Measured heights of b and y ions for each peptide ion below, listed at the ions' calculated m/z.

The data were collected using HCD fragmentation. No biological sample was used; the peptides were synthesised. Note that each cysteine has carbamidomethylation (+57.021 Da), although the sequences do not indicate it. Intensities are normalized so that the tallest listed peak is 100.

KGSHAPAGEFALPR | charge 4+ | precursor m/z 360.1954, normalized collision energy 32
(136.589,3) (y2++)
(175.119,57) (y1)
(186.124,3) (b2)
(193.132,2) (y3++)
(205.611,1) (b4++)
(241.130,2) (b5++)
(272.172,100) (y2)
(289.656,4) (b6++)
(325.174,8) (b7++)
(353.685,16) (b8++)
(385.256,38) (y3)
(410.215,9) (b4)
(418.206,28) (b9++)
(456.293,39) (y4)
(479.261,1) (y9++)
(481.252,26) (b5)
(491.741,6) (b10++)
(527.259,1) (b11++)
(583.309,2) (y11++)
(603.361,4) (y5)
(632.328,1) (b13++)
(649.342,6) (b7)
(706.363,14) (b8)
(835.406,38) (b9)
(860.462,1) (y8)
(982.474,3) (b10)

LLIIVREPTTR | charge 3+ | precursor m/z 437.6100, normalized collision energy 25
(175.119,1) (y1)
(227.175,11) (b2)
(237.637,1) (y4++)
(276.167,1) (y2)
(340.259,1) (b3)
(354.760,1) (b6++)
(377.214,1) (y3)
(380.209,1) (y6++)
(429.743,6) (y7++)
(453.344,1) (b4)
(474.267,2) (y4)
(486.285,23) (y8++)
(542.827,100) (y9++)
(599.369,21) (y10++)
(603.310,1) (y5)

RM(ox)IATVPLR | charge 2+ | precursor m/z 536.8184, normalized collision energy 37
(175.119,100) (y1)
(288.203,2) (y2)
(385.250,15) (y7++)
(385.256,15) (y3)
(484.324,13) (y4)
(488.265,1) (b4)
(585.372,11) (y5)
(589.313,7) (b5)
(656.409,22) (y6)
(688.381,20) (b6)
(769.493,25) (y7)
(898.518,5) (b8)
(916.528,3) (y8)

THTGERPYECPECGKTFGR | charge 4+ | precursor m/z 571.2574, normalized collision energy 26
(239.114,32) (b2)
(340.162,4) (b3)
(341.667,1) (b6++)
(379.209,2) (y3)
(413.205,7) (y7++)
(480.257,6) (y4)
(526.253,3) (y9++)
(534.234,13) (y13+++)
(536.246,1) (b9++)
(586.268,1) (y14+++)
(606.268,3) (y10++)
(616.262,5) (b10++)
(629.282,1) (y15+++)
(635.274,1) (b16+++)
(648.289,24) (y16+++)
(665.373,3) (y6)
(670.790,1) (y11++)
(681.972,100) (y17+++)
(727.658,1) (y18+++)
(729.309,5) (b12++)
(800.848,2) (y13++)
(809.325,1) (b13++)
(825.404,3) (y7)
(837.835,1) (b14++)
(954.446,1) (y8)
(1231.516,1) (b10)

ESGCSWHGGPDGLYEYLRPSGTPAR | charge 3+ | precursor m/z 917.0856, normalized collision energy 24
(175.119,10) (y1)
(343.209,4) (y3)
(559.309,9) (y10++)
(685.363,8) (y7)
(705.362,4) (y12++)
(790.415,55) (y14++)
(844.304,31) (b7)
(896.455,20) (y16++)
(901.326,10) (b8)
(924.966,32) (y17++)
(953.476,100) (y18++)
(1022.006,54) (y19++)
(1032.947,12) (b18++)
(1115.045,11) (y20++)
(1158.561,9) (y21++)
(1170.427,16) (b11)

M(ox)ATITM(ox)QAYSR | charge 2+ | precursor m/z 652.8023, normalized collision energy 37
(175.119,17) (y1)
(219.080,100) (b2)
(262.151,17) (y2)
(320.127,22) (b3)
(386.176,3) (y6++)
(425.214,20) (y3)
(436.700,4) (y7++)
(496.251,28) (y4)
(624.310,34) (y5)
(771.345,14) (y6)
(872.393,44) (y7)
(985.477,17) (y8)
(1086.525,15) (y9)
(1157.562,4) (y10)

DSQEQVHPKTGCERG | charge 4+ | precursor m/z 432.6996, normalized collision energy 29
(203.066,28) (b2)
(452.719,100) (y8++)
(466.558,36) (y12+++)
(521.248,56) (y9++)
(578.235,21) (y5)
(634.812,21) (y11++)
(679.283,30) (y6)
(699.333,41) (y12++)

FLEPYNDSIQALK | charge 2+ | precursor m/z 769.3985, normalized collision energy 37
(147.113,33) (y1)
(260.197,20) (y2)
(261.160,100) (b2)
(331.234,29) (y3)
(390.202,7) (b3)
(459.293,40) (y4)
(572.377,15) (y5)
(574.801,7) (y10++)
(659.409,33) (y6)
(774.436,21) (y7)
(888.479,38) (y8)
(1051.542,26) (y9)
(1148.595,38) (y10)
(1277.637,3) (y11)

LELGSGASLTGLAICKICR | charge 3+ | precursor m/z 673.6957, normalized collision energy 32
(175.119,13) (y1)
(243.134,100) (b2)
(335.150,8) (y2)
(356.218,6) (b3)
(425.225,2) (y6++)
(448.234,7) (y3)
(545.797,5) (y9++)
(576.329,6) (y4)
(596.320,14) (y10++)
(628.330,2) (b7)
(652.862,9) (y11++)
(696.379,24) (y12++)
(731.897,10) (y13++)
(736.359,20) (y5)
(760.408,22) (y14++)
(803.924,24) (y15++)
(832.435,59) (y16++)
(849.443,15) (y6)
(888.977,62) (y17++)
(920.480,21) (y7)
(929.494,3) (b10)
(953.498,9) (y18++)
(1033.565,6) (y8)
(1090.586,22) (y9)
(1191.634,24) (y10)
(1304.718,6) (y11)
(1391.750,4) (y12)